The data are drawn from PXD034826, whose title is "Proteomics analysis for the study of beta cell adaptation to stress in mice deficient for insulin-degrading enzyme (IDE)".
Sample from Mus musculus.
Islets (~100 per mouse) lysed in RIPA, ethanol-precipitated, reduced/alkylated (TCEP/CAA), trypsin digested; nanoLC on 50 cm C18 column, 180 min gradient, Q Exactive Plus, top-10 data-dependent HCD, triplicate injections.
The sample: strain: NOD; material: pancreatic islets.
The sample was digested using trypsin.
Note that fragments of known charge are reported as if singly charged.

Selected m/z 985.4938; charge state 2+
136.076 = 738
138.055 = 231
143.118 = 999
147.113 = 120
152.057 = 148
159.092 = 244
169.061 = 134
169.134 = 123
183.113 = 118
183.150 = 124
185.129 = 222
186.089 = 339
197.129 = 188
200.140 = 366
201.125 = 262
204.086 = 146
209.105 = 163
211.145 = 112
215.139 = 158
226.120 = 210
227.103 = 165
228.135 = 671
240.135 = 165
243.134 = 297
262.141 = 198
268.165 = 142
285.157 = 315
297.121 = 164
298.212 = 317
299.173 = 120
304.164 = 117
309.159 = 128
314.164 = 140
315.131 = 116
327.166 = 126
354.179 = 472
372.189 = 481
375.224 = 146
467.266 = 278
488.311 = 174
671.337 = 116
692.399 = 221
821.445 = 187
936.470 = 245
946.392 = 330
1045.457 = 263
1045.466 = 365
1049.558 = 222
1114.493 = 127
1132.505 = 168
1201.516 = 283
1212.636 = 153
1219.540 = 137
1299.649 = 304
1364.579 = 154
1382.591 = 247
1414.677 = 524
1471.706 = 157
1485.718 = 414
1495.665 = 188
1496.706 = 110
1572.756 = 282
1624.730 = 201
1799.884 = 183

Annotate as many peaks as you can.
y1 +K	147.11
y2 +D	262.14
y3 +L	375.22
y4 +L	488.31
y6 +GF	692.40
y7 +E	821.45
y8 +D	936.47
y9 +L	1049.56
y10 +Y	1212.64
y11 +S	1299.65
y12 +D	1414.68
y13 +A	1485.72
y17	1799.88
b2 +(cam)-LG	228.14
b3 +G	285.16
b4 +S	372.19
b7 +LAD	671.34
b4-H2O	354.18
b5-H2O	467.27
a1	143.12
a2	200.14
internal SL-H2O	183.11
internal LA	185.13
internal SL	201.13
imm(Y)	136.08

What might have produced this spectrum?
(cam)-LGGSLADSYLDEGFLLDK (confidence 85%)

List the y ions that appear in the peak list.
y1, y2, y3, y4, y6, y7, y8, y9, y10, y11, y12, y13 and y17.